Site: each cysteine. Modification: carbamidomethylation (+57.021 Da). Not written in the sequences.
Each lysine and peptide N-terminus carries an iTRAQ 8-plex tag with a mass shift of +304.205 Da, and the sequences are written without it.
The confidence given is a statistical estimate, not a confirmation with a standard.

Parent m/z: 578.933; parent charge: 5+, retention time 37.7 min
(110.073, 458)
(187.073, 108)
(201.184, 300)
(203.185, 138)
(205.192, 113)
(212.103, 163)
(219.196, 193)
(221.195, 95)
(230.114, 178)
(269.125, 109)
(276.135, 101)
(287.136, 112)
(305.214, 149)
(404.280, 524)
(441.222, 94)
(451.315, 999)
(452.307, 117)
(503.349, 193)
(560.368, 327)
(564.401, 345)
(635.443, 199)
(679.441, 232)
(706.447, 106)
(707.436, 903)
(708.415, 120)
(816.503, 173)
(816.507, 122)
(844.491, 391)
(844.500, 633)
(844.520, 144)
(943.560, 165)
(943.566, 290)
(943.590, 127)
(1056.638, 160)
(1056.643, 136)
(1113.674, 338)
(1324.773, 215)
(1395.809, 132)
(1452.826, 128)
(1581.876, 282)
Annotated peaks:
- y1 +K, 451.315
- y2 +L, 564.401
- y3 +A, 635.443
- b1 +V, 404.280
- b2 +V, 503.349
- b3 +G, 560.368
- b4 +F, 707.436
- b5 +H, 844.500
- b6 +V, 943.566
- b7 +L, 1056.643
- b8 +G, 1113.674
- b10 +PN, 1324.773
- b11 +A, 1395.809
- b12 +G, 1452.826
- b13 +E, 1581.876
- a4, 679.441
- a5, 816.503
- internal GE, 187.073
- internal PN, 212.103
- internal TQ, 230.114
- internal GPN, 269.125
- internal GFA, 276.135
- internal TQG, 287.136
- internal VGFH, 441.222
- immonium H, 110.073
- cleaved tag, 305.214
Top hit: VVGFHVLGPNAGEVTQGFAAALK - secure
PTMs: only the fixed ones
Calculated monoisotopic mass: 2889.6326 Da
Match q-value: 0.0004
Protein: Thioredoxin reductase 1, cytoplasmic (TXNRD1, A0ABI7XWG7)
Residues: 600-622
Species: Felis catus
Neutral mass: 2889.629 Da

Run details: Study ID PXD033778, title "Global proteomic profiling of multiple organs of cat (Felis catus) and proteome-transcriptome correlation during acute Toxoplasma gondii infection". Organism of origin: Felis catus. Conditions of this sample: time: 7 days post-infection. The enzyme used for digestion was trypsin. These spectra were measured on TripleTOF 5600.